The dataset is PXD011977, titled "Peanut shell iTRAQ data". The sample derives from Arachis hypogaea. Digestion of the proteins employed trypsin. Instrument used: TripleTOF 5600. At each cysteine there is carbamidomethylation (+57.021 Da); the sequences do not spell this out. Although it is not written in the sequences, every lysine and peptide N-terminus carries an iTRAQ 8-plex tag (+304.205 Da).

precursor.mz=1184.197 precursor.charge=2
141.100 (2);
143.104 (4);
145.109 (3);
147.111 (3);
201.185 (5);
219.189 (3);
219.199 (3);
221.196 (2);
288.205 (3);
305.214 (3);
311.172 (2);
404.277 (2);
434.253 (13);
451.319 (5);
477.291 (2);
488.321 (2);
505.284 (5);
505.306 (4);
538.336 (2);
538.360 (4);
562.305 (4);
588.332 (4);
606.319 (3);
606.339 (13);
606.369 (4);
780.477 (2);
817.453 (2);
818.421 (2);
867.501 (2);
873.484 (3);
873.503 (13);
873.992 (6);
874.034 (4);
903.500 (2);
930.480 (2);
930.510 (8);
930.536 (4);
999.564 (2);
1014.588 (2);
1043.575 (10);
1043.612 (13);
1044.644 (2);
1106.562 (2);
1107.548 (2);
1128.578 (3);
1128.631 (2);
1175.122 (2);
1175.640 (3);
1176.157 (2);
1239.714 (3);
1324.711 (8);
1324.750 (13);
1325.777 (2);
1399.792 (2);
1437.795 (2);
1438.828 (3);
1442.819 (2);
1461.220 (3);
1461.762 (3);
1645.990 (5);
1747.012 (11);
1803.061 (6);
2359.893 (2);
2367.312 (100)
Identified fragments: 451.319: y1; 538.360: y2; 780.477: y4; 867.501: y5; 1014.588: y6; 1128.631: y7; 1324.750: y9; 434.253: b1; 505.284: b2; 606.339: b3; 930.510: b6; 1043.612: b7; 1239.714: b9; 588.332: b3-H2O; 477.291: a2; 1175.640: precursor-NH3^2; 311.172: int(PVN); 305.214: whole tag
Best match: EATPNLLPVNFSELSK
Match confidence: 0.99
Alternative assignments: -
Intensity explained: 28%
Cleavages seen: 11 of 15
Precursor neutral mass: 2366.379 Da